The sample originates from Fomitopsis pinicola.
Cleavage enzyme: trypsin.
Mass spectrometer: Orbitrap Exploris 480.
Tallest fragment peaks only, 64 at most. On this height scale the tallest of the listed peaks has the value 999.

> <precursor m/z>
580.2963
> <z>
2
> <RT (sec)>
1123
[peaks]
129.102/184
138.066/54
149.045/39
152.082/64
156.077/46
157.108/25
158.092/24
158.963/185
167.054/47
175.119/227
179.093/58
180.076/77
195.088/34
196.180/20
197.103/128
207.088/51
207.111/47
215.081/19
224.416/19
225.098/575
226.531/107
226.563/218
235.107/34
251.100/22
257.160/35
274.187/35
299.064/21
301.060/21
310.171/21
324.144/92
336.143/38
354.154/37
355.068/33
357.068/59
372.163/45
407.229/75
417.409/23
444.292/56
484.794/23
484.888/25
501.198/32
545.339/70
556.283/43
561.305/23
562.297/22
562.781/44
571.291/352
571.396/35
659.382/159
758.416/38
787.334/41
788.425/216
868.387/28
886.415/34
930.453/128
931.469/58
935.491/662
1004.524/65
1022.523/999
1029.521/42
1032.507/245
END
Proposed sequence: HSFENTAVVR
Confidence: 0.99
Intensity explained: 61%; Cleavages seen: 9 of 9; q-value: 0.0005; Specificity: one end was not made by the enzyme; Stretches of unproven order: none
Labelled peaks:
157.11	y1-H2O
158.09	y1-NH3
175.12	y1
197.10	a2
207.09	b2-H2O
207.11	int(SF-CO)
225.10	b2
235.11	int(SF)
257.16	y2-NH3
274.19	y2
354.15	b3-H2O
372.16	b3
444.29	y4
545.34	y5
571.29	parent-H2O²⁺
659.38	y6
787.33	b7
788.43	y7
868.39	b8-H2O
935.49	y8
1022.52	y9